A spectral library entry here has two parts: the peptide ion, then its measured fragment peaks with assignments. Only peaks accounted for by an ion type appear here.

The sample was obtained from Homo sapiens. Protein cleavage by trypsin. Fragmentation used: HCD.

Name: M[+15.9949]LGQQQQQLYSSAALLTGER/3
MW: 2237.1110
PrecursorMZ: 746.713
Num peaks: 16
136.076 883 imm. Y
175.120 170 y(1)
233.133 181 a(2)
261.127 148 b(2)
361.185 466 y(3)
462.230 488 y(4)
574.269 178 b(5)
575.314 712 y(5)
688.401 453 y(6)
702.327 186 b(6)
759.431 896 y(7)
917.510 739 y(9)
958.441 208 b(8)
1004.539 999 y(10)
1071.527 395 b(9)
1167.605 628 y(11)
Match probability: 99%

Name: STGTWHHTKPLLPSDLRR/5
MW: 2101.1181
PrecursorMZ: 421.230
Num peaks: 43
110.071 85 imm. H
131.081 29 internal TG-CO
159.076 34 internal TG
159.091 98 imm. W
161.092 97 a(2)
171.076 20 b(2)-H2O
175.119 185 y(1)
183.149 119 internal PL-CO
189.086 82 b(2)
211.143 135 internal PL
214.142 42 y(3)-NH3²⁺
222.655 999 y(3)²⁺
239.113 29 internal HT
270.191 29 internal LR
275.124 61 internal HH
282.107 49 internal PSD-H2O
300.118 99 internal PSD
314.193 21 y(2)-NH3
324.146 47 internal WH
324.227 52 internal PLL
356.216 62 y(9)³⁺
363.204 30 y(6)-H2O²⁺
363.699 20 y(6)-NH3²⁺
372.210 360 y(6)²⁺
413.203 25 internal LPSD
428.753 125 y(7)²⁺
444.303 44 y(3)
478.282 52 y(12)³⁺
485.293 56 y(8)²⁺
486.257 24 b(13)³⁺
523.972 51 y(13)³⁺
525.312 24 y(9)-NH3²⁺
533.821 361 y(9)²⁺
569.306 34 internal PSDLR
585.995 22 y(14)³⁺
586.329 31 y(14)³⁺ 13C
597.866 20 y(10)²⁺
623.342 24 internal PLLPSD
648.397 36 y(11)²⁺
707.915 26 y(12)-H2O²⁺
716.923 51 y(12)²⁺
725.397 36 y(6)-H2O
743.417 40 y(6)
Match probability: 99%

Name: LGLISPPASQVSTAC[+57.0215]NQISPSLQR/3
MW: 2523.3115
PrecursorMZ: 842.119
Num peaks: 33
101.072 31 imm. Q
133.044 37 imm. C(cam)
171.113 26 b(2)
175.120 88 y(1)
201.124 32 internal IS
243.110 26 internal NQ
284.197 295 b(3)
303.178 38 y(2)
353.183 25 internal SPPA
369.287 135 a(4)
371.230 165 internal GLIS
397.282 89 b(4)
403.140 59 internal C[+57.0215]NQ
420.156 23 internal STAC[+57.0215]
456.319 29 a(5)
466.304 77 b(5)-H2O
481.242 29 internal PPASQ
484.315 142 b(5)
580.310 72 internal PPASQV
600.349 725 y(5)
669.370 22 y(6)-H2O
687.381 999 y(6)
749.458 69 b(8)
800.465 373 y(7)
928.524 86 y(8)
964.549 37 b(10)
1021.011 108 y(19)²⁺
1025.538 26 y(9)-NH3
1042.569 36 y(9)
1063.618 29 b(11)
1202.597 78 y(10)
1203.600 84 y(10) 13C
1273.636 74 y(11)
Match probability: 99%